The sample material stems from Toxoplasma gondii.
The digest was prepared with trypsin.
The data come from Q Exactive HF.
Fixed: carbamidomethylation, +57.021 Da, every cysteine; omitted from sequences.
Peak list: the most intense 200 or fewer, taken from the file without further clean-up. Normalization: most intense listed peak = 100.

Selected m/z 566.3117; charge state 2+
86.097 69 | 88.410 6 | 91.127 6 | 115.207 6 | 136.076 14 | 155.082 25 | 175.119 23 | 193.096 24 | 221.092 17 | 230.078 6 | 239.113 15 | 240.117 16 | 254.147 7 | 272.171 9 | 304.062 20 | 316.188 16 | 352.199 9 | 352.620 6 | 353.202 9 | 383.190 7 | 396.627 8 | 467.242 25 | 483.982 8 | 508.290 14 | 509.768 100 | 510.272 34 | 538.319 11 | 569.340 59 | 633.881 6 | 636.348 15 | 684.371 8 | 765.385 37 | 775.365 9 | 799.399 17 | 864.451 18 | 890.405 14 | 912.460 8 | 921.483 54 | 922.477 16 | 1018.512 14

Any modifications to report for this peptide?
The answer is no.

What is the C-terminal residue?
Arginine (R).

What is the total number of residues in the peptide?
It has 10 residues.

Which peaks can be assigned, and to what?
y1 = 175.12, y4 = 508.29, y5 = 636.35, y6 = 765.39, y7 = 864.45, y8 = 921.48, y9 = 1018.51, y9 2+ = 509.77, int(PG) = 155.08, int(PGV) = 254.15, int(PGVE) = 383.19, L/I immonium = 86.10, Y immonium = 136.08, y9 2+ 13C = 510.27

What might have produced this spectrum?
IPGVEQYAVR 99%